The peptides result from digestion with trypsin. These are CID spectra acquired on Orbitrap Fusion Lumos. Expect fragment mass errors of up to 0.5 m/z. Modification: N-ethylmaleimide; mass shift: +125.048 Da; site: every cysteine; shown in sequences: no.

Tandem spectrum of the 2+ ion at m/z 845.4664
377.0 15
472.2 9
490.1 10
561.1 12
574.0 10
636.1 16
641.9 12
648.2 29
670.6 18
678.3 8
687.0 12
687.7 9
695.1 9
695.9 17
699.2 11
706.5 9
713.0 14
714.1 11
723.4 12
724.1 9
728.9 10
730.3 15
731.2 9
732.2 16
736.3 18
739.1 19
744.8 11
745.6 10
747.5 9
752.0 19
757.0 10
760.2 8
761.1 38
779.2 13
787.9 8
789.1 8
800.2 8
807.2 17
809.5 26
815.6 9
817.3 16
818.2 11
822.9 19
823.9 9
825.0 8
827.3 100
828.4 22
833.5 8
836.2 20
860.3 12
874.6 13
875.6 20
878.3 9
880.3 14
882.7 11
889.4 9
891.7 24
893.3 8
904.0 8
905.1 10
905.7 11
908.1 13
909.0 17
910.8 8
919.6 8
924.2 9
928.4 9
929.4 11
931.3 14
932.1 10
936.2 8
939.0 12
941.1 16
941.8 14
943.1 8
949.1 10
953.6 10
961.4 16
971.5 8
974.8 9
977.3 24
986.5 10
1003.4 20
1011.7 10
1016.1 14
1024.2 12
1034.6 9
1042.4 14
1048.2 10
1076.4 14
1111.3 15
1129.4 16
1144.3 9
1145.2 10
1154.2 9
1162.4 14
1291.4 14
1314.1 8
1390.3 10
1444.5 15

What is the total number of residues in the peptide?
Its length is 16 residues.

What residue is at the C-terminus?
Lysine (K).

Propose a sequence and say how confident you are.
  SIVVENSTVLSALTEK (0.99)

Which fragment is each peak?
377.0: y(3)
490.1: y(4)
561.1: y(5)
648.2: y(6)
761.1: y(7)
860.3: y(8)
961.4: y(9)
1162.4: y(11)
1291.4: y(12)
695.9: y(13)^2
929.4: b(9)
1042.4: b(10)
1129.4: b(11)
836.2: p-H2O^2

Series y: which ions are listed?
y3, y4, y5, y6, y7, y8, y9, y11, y12 and y13.